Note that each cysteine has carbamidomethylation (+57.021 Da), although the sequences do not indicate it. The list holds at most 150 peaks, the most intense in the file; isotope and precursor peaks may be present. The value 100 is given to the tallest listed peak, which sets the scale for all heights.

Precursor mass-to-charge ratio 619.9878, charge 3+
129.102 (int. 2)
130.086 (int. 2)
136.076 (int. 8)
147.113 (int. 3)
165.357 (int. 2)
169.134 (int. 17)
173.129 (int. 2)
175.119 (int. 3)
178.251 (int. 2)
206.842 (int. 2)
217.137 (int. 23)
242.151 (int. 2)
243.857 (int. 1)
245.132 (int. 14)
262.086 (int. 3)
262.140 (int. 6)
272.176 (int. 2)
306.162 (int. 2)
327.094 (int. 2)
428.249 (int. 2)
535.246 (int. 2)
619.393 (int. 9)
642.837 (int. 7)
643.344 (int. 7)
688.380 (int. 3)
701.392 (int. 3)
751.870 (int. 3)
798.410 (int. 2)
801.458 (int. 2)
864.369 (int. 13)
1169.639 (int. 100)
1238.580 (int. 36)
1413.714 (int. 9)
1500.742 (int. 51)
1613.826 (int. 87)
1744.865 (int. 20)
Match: LMLSEDPSQRPTATGVR (confidence 99%)
Modified residues: none; Molecular formula: C77H132N24O27S; Calculated monoisotopic mass: 1856.9414 Da; Error: +0.1 ppm; Cleavages seen: 8 of 16; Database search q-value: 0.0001; Protein: non-specific serine/threonine protein kinase (LOC113508182, A0A7E5X1A6); Stretches of unproven order: P7-R10, P11-V16
Peak annotations: y(11) at 1169.639, y(15) at 1613.826, y(14) at 1500.742, a(2) at 217.137, y(16) at 1744.865, b(2) at 245.132, y(13) at 1413.714, y(12)++ at 642.837, y(12)++ isotope at 643.344, y(7) at 701.392, y(1) at 175.119, y(15)-H2O++ at 798.410

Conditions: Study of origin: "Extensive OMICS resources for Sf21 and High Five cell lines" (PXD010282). Organisms in this study: Spodoptera frugiperda and Trichoplusia ni. Sample conditions: strain: High Five; material: cells; extract: tryptic peptides, high pH reversed-phase prefractionated; method: MaxQuant Andromeda peak list, HCD FTMS. Protein digestion was performed with trypsin. The software merged each recognised isotope cluster into one peak at charge 1.